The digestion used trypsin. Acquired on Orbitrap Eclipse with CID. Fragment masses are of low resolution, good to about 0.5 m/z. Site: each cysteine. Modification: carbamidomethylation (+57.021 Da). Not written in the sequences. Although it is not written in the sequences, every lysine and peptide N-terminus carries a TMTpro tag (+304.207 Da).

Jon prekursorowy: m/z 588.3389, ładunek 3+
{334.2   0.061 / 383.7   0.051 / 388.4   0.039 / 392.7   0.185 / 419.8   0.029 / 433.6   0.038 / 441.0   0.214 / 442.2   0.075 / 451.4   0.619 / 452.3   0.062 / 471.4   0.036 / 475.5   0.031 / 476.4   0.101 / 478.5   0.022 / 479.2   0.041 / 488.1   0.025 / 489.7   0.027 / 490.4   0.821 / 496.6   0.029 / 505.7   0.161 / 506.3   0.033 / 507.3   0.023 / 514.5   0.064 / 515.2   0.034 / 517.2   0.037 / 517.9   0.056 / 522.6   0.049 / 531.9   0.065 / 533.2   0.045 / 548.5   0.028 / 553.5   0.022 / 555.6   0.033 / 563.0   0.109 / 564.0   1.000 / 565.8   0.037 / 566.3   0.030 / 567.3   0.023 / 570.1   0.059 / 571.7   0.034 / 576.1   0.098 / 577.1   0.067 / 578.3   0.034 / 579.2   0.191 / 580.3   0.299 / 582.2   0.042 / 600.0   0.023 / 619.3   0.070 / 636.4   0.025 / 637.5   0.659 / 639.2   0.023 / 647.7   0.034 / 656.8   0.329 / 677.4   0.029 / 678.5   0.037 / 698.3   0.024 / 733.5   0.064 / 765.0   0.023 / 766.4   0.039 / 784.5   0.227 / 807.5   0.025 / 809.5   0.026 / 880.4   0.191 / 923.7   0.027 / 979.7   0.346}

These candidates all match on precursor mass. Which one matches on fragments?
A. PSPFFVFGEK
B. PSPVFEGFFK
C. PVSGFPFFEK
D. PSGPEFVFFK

Chosen: A (PSPFFVFGEK). b and y ions with a match: 10 for A, 3 for B, 2 for C and 4 for D.

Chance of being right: 99%
Peak annotations: 451.4 y1+; 580.3 y2+; 637.5 y3+; 784.5 y4+; 392.7 y4++; 733.5 b4+; 880.4 b5+; 441.0 b5++; 979.7 b6+; 490.4 b6++; 564.0 b7++; 656.8 b9++; 766.4 y4-H2O+; 452.3 y1+ isotope